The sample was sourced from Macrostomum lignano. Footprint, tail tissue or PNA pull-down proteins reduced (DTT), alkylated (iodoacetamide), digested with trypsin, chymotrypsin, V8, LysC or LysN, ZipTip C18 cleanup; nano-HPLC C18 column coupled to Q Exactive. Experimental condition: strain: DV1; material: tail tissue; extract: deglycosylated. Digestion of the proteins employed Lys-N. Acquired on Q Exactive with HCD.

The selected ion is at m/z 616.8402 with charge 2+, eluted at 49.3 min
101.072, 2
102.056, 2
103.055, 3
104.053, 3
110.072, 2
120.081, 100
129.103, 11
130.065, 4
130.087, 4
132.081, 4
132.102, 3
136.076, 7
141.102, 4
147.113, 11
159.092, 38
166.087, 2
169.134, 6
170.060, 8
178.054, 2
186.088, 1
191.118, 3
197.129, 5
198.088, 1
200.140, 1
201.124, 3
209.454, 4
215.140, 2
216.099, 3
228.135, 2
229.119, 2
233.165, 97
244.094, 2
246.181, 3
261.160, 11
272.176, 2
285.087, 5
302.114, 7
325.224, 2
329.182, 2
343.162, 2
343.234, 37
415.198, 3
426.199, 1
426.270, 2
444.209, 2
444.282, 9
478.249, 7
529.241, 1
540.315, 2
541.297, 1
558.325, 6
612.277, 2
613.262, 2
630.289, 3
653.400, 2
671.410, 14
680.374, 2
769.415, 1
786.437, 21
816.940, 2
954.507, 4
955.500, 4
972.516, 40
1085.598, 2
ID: FIWDLNTPVK
Probability correct: 0.99
Also possible: none
Theoretical neutral mass: 1231.6601 Da
Intensity explained: 86%
Bond coverage: 9 of 9
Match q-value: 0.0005
Specificity: one end was not made by the enzyme
Interpreted peaks: F immonium 120.081; y1-H2O 129.103; y1-NH3 130.087; y1 147.113; W immonium 159.092; int PV-CO 169.134; int PV 197.129; int NT-H2O 198.088; int LN-CO 200.140; int DL-CO 201.124; int NT 216.099; int LN 228.135; int DL 229.119; a2 233.165; y2 246.181; b2 261.160; int WD 302.114; y3-H2O 325.224; int LNT 329.182; int DLN 343.162; y3 343.234; int IWD 415.198; y4-H2O 426.270; int DLNT 444.209; y4 444.282; y8-NH3++ 478.249; int WDLN 529.241; y5-H2O 540.315; y5-NH3 541.297; y5 558.325; y6-H2O 653.400; y6 671.410; y7-NH3 769.415; y7 786.437; y8-H2O 954.507; y8 972.516; y9 1085.598